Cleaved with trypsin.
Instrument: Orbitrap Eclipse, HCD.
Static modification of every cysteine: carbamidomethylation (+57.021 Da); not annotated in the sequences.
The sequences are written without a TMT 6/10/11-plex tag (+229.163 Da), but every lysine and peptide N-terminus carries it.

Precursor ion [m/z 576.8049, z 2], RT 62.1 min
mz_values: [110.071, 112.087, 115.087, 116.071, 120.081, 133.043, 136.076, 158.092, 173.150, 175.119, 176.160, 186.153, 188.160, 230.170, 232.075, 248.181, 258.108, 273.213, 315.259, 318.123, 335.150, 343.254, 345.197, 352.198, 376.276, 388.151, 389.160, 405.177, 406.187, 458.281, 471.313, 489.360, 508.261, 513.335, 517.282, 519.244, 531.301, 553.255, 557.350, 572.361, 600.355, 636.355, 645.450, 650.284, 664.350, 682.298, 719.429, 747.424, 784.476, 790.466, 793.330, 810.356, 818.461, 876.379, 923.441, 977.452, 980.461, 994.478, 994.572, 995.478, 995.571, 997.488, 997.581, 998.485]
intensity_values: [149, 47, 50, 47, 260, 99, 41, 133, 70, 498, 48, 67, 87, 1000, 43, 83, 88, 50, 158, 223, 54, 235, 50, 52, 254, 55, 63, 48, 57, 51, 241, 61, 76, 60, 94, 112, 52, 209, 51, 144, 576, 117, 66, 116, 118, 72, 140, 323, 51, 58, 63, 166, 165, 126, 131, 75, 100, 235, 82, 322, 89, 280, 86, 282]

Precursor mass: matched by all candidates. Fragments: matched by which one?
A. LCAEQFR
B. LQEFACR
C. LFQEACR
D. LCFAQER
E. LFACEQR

Option: B; peptide: LQEFACR. Count the b and y ions that match: 3 for A, 11 for B, 7 for C, 3 for D and 3 for E.

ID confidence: 99%
Assignments: 112.087 (imm. R-NH3), 120.081 (imm. F), 133.043 (imm. C(cam)), 158.092 (y1-NH3), 175.119 (y1), 230.170 (tag ion), 232.075 (internal AC), 258.108 (internal QE), 315.259 (a1), 318.123 (y2-NH3), 335.150 (y2), 343.254 (b1), 389.160 (y3-NH3), 405.177 (internal QEF), 406.187 (y3), 471.313 (b2), 553.255 (y4), 572.361 (a3), 600.355 (b3), 682.298 (y5), 719.429 (a4), 747.424 (b4), 790.466 (a5), 793.330 (y6-NH3), 810.356 (y6), 818.461 (b5)